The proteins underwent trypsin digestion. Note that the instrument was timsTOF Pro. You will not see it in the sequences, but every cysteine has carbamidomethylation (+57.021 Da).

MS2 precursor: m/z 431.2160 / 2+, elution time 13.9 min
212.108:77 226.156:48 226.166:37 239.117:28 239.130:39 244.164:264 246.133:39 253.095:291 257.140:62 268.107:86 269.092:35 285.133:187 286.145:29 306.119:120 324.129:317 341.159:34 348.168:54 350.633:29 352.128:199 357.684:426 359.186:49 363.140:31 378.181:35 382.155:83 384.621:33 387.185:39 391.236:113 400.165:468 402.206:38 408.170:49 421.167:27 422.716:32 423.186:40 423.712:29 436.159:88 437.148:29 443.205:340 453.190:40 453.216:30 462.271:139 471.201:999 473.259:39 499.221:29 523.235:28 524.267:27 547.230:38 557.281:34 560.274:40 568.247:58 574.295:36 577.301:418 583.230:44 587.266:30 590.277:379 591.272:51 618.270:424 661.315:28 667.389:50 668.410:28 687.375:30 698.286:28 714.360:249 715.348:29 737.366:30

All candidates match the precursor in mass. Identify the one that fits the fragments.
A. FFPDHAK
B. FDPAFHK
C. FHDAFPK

C; FHDAFPK.

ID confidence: near certain, 99%
Peak assignments: 226.156 = y2-H2O, 244.164 = y2, 253.095 = internal HD, 257.140 = a2, 285.133 = b2, 324.129 = internal HDA, 357.684 = y6^2, 382.155 = b3-H2O, 391.236 = y3, 400.165 = b3, 443.205 = a4, 453.190 = b4-H2O, 462.271 = y4, 471.201 = b4, 560.274 = y5-NH3, 577.301 = y5, 590.277 = a5, 618.270 = b5, 714.360 = y6